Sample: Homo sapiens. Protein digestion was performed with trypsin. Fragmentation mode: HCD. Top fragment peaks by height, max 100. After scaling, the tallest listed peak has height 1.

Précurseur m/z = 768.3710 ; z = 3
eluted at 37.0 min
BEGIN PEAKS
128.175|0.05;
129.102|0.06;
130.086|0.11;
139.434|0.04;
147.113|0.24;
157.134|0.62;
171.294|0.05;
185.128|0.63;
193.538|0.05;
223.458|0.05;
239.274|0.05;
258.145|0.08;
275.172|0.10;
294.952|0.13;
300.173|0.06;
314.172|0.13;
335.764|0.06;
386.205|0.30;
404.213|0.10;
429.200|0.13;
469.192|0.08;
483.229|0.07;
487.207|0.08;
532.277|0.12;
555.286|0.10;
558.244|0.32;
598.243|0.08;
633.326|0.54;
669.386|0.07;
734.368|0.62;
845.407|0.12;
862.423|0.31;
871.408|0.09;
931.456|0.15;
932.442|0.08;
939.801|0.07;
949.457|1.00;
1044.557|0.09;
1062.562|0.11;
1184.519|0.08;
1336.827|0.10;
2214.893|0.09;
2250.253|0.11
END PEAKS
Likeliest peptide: ALEN[Deamidated]ELEAAQGNLSQTTQEQK
Estimated confidence: 99%
Elemental formula: C94H155N27O40
Calculated mass: 2302.0925 Da
Error: -0.6 ppm
Intensity explained: 80%
Bonds covered: 14 of 20
Organism: Homo sapiens
What each peak is:
* 129.10 = y1-H2O
* 130.09 = y1-NH3
* 147.11 = y1
* 157.13 = a2
* 185.13 = b2
* 258.15 = y2-NH3
* 275.17 = y2
* 314.17 = b3
* 386.21 = y3-H2O
* 404.21 = y3
* 429.20 = b4
* 487.21 = int LEN[Deamidated]E
* 532.28 = y4
* 558.24 = b5
* 633.33 = y5
* 734.37 = y6
* 845.41 = y7-NH3
* 862.42 = y7
* 871.41 = b8
* 931.46 = y8-H2O
* 932.44 = y8-NH3
* 949.46 = y8
* 1062.56 = y9